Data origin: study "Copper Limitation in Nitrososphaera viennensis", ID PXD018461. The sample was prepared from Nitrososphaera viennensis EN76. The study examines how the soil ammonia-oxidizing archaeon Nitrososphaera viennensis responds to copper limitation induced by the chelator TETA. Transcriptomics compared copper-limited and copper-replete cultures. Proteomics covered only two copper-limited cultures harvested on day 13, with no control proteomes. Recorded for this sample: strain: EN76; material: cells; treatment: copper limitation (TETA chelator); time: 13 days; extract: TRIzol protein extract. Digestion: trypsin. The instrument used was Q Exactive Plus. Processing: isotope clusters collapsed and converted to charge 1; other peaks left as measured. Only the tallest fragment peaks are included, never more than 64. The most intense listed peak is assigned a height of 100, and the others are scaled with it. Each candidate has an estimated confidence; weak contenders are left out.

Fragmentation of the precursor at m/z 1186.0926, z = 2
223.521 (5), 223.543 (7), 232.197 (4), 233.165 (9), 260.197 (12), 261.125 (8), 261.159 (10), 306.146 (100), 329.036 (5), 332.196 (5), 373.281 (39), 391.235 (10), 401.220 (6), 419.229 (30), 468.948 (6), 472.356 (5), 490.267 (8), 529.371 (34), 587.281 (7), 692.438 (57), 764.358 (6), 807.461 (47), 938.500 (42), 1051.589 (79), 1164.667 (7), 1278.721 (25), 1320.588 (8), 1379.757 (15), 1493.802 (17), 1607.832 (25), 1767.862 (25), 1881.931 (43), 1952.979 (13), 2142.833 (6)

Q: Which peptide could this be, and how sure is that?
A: SAFLANC[Carbamidomethyl]NNTNILMDYGVLLK
Confidence: 99%

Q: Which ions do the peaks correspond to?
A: internal FL-CO = 233.165; y2 = 260.197; internal FL = 261.159; b3 = 306.146; internal AFL = 332.196; y3 = 373.281; a4 = 391.235; b4-H2O = 401.220; b4 = 419.229; y4 = 472.356; b5 = 490.267; y5 = 529.371; b6-NH3 = 587.281; y6 = 692.438; y7 = 807.461; y8 = 938.500; y9 = 1051.589; y10 = 1164.667; y11 = 1278.721; b12 = 1320.588; y12 = 1379.757; y13 = 1493.802; y14 = 1607.832; y15 = 1767.862; y16 = 1881.931; y17 = 1952.979

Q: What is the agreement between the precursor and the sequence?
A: Theoretical m/z 1186.0929; mass error -0.2 ppm.

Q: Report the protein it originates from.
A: Putative beta-lactamase domain protein (NVIE_022450, A0A060HSR7), residues 15 to 35.

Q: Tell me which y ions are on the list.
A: y2, y3, y4, y5, y6, y7, y8, y9, y10, y11, y12, y13, y14, y15, y16 and y17.

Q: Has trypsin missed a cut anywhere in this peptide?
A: Missed sites: 0.